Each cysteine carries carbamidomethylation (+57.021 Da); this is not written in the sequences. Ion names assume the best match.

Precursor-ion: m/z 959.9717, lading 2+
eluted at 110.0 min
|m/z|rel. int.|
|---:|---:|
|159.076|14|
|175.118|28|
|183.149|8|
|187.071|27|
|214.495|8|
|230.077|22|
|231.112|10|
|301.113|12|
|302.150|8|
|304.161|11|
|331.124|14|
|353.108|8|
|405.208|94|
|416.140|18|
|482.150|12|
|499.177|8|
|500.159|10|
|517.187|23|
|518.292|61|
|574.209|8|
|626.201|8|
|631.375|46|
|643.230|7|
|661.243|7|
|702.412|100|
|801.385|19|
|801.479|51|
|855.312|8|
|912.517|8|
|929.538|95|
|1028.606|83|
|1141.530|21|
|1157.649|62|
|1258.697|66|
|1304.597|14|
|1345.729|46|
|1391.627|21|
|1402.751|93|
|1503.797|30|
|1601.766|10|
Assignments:
ion	m/z
y1	175.118
y2	304.161
y3	405.208
y4	518.292
y5	631.375
y6	702.412
y7	801.479
y8	929.538
y9	1028.606
y10	1157.649
y11	1258.697
y12	1345.729
y13	1402.751
y14	1503.797
b2	187.071
b3	301.113
b4	416.140
b5	517.187
b6	574.209
b7	661.243
y8-NH3	912.517
b5-H2O	499.177
b5-NH3	500.159
b7-H2O	643.230
a2	159.076
int ND	230.077
int NDT	331.124
Best hit: GENDTGSTEVQVALITER (confidence 0.98)
Modified residues: none
Elemental formula: C78H131N23O33

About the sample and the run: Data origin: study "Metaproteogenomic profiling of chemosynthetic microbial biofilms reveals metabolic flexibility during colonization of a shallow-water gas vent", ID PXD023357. Sample details: organism: microbial mat metagenome (Epsilon- and Gammaproteobacteria); material: filamentous microbial biofilm; setting: shallow-water marine gas vent, about 3 m depth; extract: total protein, Laemmli buffer and urea, in-gel trypsin digest; method: label-free nanoLC-MS/MS, C18, Q Exactive HF, data-dependent acquisition. Protease for the digest: trypsin.